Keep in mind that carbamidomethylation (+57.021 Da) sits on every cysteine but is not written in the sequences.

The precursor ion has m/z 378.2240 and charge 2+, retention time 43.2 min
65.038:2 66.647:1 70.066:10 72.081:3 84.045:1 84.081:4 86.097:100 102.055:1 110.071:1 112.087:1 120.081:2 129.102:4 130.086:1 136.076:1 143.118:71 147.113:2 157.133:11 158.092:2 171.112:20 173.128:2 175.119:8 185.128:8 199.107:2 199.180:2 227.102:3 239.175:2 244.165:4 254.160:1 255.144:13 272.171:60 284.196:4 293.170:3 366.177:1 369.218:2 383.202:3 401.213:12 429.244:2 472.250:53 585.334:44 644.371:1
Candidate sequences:
#1 GLLAEPR | 0.99
Mods: none | Precursor error: -0.4 ppm | Backbone bonds with an ion: 5 of 6 | Organism: Mus musculus | Order not fixed by the main ion series: G1-L2
Annotation: {"70.066": "P immonium", "84.045": "E-H2O immonium", "86.097": "L/I immonium", "102.055": "E immonium", "112.087": "R-NH3 immonium", "143.118": "a2", "157.133": "LA-CO internal", "158.092": "y1-NH3", "171.112": "b2", "175.119": "y1", "185.128": "LA internal", "199.107": "EP-CO internal", "227.102": "EP internal", "254.160": "y2-H2O", "255.144": "y2-NH3", "272.171": "y2", "284.196": "b3", "293.170": "y5++", "369.218": "precursor-H2O++", "383.202": "y3-H2O", "401.213": "y3", "472.250": "y4", "585.334": "y5"}

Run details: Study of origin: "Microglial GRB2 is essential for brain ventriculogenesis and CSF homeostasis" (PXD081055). Source species: Mus musculus. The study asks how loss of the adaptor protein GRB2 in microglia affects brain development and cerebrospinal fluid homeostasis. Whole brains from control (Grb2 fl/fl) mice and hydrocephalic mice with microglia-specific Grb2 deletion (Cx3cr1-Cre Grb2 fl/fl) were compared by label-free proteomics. Sample details: material: whole brain; genotype: microglia-specific Grb2 knockout (Cx3cr1-Cre Grb2 fl/fl); health: hydrocephalus. Protease used: trypsin. Mass spectrometer: Q Exactive Plus. Fragmentation method: HCD.